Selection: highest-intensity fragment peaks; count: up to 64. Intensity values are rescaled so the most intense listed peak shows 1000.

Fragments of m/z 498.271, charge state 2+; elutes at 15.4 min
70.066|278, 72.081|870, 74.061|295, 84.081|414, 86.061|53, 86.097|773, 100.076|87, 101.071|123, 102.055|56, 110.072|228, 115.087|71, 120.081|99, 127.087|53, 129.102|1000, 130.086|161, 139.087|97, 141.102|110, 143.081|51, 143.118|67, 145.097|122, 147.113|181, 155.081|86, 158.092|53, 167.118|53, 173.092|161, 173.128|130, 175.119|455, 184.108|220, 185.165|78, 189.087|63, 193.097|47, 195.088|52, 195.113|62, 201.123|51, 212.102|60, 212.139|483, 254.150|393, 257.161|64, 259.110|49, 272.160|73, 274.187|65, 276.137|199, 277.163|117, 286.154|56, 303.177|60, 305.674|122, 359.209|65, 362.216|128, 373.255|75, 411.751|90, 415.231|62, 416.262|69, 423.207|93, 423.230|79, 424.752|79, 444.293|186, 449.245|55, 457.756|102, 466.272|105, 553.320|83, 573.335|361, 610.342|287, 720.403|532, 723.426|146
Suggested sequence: M(ox)KFEAVVR
Confidence: 0.99
Molecular formula: C44H74N12O12S
Calculated mass: 994.5270 Da
Source protein: Large ribosomal subunit protein bL25 (rplY, B6EI32)
Explained peaks: y1 = 175.119; y2 = 274.187; y3 = 373.255; y4 = 444.293; y5 = 573.335; y6 = 720.403; y7²⁺ = 424.752; b2 = 276.137; b3 = 423.207; y1-NH3 = 158.092; y2-NH3 = 257.161; b2-CH4SO = 212.139; b2-NH3 = 259.110; b3-CH4SO = 359.209; precursor-CH4SO²⁺ = 466.272; immonium V = 72.081; immonium K-NH3 = 84.081; immonium E = 102.055; immonium F = 120.081

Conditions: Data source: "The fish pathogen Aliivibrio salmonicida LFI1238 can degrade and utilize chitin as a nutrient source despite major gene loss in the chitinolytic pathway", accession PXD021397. Derived from Aliivibrio salmonicida LFI1238. Sample conditions: strain: LFI1238; medium: minimal medium with 1% beta-chitin as sole carbon source; time: mid-exponential phase. Proteins were proteolysed with trypsin. The spectra come from Q Exactive, and fragmentation was by HCD.